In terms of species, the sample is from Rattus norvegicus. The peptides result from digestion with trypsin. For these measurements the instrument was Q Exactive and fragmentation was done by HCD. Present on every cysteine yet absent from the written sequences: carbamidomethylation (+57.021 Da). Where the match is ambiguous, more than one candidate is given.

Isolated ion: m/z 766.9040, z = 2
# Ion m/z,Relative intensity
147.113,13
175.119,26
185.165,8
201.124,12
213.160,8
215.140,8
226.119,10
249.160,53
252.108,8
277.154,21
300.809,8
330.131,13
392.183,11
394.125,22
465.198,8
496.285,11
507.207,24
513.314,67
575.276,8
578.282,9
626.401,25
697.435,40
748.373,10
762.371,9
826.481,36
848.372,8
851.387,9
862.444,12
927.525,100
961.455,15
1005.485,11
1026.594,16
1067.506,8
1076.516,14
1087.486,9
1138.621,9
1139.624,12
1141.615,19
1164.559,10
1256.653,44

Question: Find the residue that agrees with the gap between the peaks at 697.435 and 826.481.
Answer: The distance between the peaks is 129.046, which fits the residue mass of glutamate (E), 129.043.

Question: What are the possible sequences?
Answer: LYDDVTEALPQLR
Chance of being right: 99%

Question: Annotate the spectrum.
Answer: 175.119 [y1]; 201.124 [internal VT]; 226.119 [internal PQ]; 249.160 [a2]; 277.154 [b2]; 330.131 [internal DDV]; 392.183 [b3]; 394.125 [internal YDD]; 496.285 [y4-17]; 507.207 [b4]; 513.314 [y4]; 626.401 [y5]; 697.435 [y6]; 826.481 [y7]; 927.525 [y8]; 1026.594 [y9]; 1141.615 [y10]; 1256.653 [y11]